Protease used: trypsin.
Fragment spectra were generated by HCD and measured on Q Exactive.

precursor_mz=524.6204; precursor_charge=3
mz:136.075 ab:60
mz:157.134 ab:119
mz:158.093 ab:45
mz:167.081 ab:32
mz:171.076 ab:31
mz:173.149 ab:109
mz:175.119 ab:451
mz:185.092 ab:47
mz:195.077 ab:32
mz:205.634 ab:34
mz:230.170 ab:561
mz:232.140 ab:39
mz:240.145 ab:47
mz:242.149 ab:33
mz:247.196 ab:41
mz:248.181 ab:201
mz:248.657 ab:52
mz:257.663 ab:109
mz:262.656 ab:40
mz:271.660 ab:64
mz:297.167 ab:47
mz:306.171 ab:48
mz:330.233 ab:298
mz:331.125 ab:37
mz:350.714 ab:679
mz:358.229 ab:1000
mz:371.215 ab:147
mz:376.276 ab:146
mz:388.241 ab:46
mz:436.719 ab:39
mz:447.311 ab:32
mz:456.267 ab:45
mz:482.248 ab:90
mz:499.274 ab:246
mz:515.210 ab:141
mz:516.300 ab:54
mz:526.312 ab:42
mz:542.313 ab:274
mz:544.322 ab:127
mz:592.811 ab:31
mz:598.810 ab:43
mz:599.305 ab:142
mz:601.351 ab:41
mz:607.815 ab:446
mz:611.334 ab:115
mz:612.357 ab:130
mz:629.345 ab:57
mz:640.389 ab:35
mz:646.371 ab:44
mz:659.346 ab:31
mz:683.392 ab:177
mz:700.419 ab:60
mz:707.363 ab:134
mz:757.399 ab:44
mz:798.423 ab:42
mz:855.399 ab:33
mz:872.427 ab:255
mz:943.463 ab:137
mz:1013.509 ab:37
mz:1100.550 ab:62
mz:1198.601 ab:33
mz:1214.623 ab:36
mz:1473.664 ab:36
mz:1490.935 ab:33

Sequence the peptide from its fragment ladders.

Converting the precursor at m/z 524.6204 (3+) to neutral mass gives 1570.839 Da.

y series | from C-terminus | start H2O + H+ (19.018):
y1 175.119: +156.101 = R
y3 388.241: +213.122 = a gap that fits G + R, or N + V (order open)
y4 516.300: +128.059 = Q
y6 700.419: +184.119 = a gap that fits A + L/I (order open)
y? 1214.623: +514.204 = residues not identified by this step
Intact peptide (MH+) less the final y ion: 357.22 = Q with the terminal +229.16

For the b series, read from the N-terminus and start from a proton (1.007):
b1 358.229: +357.222 = Q with the terminal +229.16
b3 542.313: +184.084 = a gap that fits P + S (order open)
b4 629.345: +87.032 = S
b5 757.399: +128.054 = Q
b6 872.427: +115.028 = D
b7 943.463: +71.036 = A

Joining the ladders at b 943.463 and y 516.300: 113.09 = L/I

The steps fix (+229.16)-Q[gap 184.084]SQDALQ[gap 213.122]R, where a mass stands for residues that they leave open. Read L as L or I.

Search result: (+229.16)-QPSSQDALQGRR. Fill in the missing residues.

PS accounts for the 184.084 gap (calc. 184.085).
GR accounts for the 213.122 gap (calc. 213.123).
Total: 1570.838 Da calculated, 1570.839 Da from the precursor.

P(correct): 0.99
Interpreted peaks: 158.093 [y1-NH3] | 167.081 [internal PS-H2O] | 175.119 [y1] | 185.092 [internal PS] | 230.170 [cleaved tag] | 242.149 [internal LQ] | 330.233 [a1] | 331.125 [internal SQD] | 350.714 [y6²⁺] | 358.229 [b1] | 371.215 [y3-NH3] | 388.241 [y3] | 499.274 [y4-NH3] | 515.210 [internal PSSQD] | 516.300 [y4] | 542.313 [b3] | 598.810 [y11-H2O²⁺] | 599.305 [y11-NH3²⁺] | 601.351 [a4] | 607.815 [y11²⁺] | 611.334 [b4-H2O] | 612.357 [y5-NH3] | 629.345 [b4] | 683.392 [y6-NH3] | 700.419 [y6] | 757.399 [b5] | 798.423 [y7-NH3] | 855.399 [b6-NH3] | 872.427 [b6] | 943.463 [b7] | 1013.509 [y9-NH3] | 1100.550 [y10-NH3] | 1214.623 [y11]